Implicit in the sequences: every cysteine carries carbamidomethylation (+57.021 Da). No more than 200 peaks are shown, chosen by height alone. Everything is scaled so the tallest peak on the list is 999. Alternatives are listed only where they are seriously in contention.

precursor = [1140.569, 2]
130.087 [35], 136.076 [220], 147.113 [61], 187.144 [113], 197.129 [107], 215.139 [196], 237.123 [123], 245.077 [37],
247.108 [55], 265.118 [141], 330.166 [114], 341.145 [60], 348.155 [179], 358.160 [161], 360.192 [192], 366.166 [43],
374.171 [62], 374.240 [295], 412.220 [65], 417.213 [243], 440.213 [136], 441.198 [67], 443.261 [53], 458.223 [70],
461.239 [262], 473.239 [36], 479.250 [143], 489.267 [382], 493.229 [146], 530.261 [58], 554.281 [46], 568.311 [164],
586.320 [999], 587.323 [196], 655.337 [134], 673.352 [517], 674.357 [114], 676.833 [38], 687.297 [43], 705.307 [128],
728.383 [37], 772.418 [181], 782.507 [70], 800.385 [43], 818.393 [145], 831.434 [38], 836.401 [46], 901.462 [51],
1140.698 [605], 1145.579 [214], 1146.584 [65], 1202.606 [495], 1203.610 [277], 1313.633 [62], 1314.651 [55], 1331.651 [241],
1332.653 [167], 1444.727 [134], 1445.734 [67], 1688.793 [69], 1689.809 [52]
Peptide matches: {"LTYTLDEIEGPFEVSPDGAVK": "99%"}
Mods: none | Bond coverage: 14 of 20 | Source protein: Oxygen-evolving enhancer protein 1, chloroplastic (KK1_012998, A0A151TI42) | Taxon: Cajanus cajan | Measured neutral mass: 2279.123 Da
Ion assignments: 130.087 (y1-NH3), 136.076 (imm. Y), 147.113 (y1), 187.144 (a2), 197.129 (b2-H2O), 215.139 (b2), 237.123 (TY-CO internal), 245.077 (DE internal), 247.108 (TY-H2O internal), 265.118 (TY internal), 330.166 (TLD internal), 341.145 (PDGA internal), 348.155 (TYT-H2O internal), 358.160 (LDE internal), 360.192 (b3-H2O), 366.166 (TYT internal), 374.171 (PFE internal), 374.240 (y4), 440.213 (PDGAV internal), 461.239 (b4-H2O), 473.239 (PFEV internal), 479.250 (b4), 489.267 (y5), 493.229 (YTLD internal), 568.311 (y6-H2O), 586.320 (y6), 587.323 (y6 13C), 655.337 (y7-H2O), 673.352 (y7), 674.357 (y7 13C), 772.418 (y8), 818.393 (b7-H2O), 836.401 (b7), 901.462 (y9), 1145.579 (y11), 1146.584 (y11 13C), 1202.606 (y12), 1203.610 (y12 13C), 1313.633 (y13-H2O), 1331.651 (y13), 1332.653 (y13 13C), 1444.727 (y14), 1445.734 (y14 13C), 1688.793 (y16), 1689.809 (y16 13C)

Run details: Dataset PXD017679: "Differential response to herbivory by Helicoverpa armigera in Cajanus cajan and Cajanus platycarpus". The sample originates from Cajanus cajan. Experimental condition: material: leaf. Proteins were subjected to digestion with trypsin. The peptides were measured on Q Exactive HF.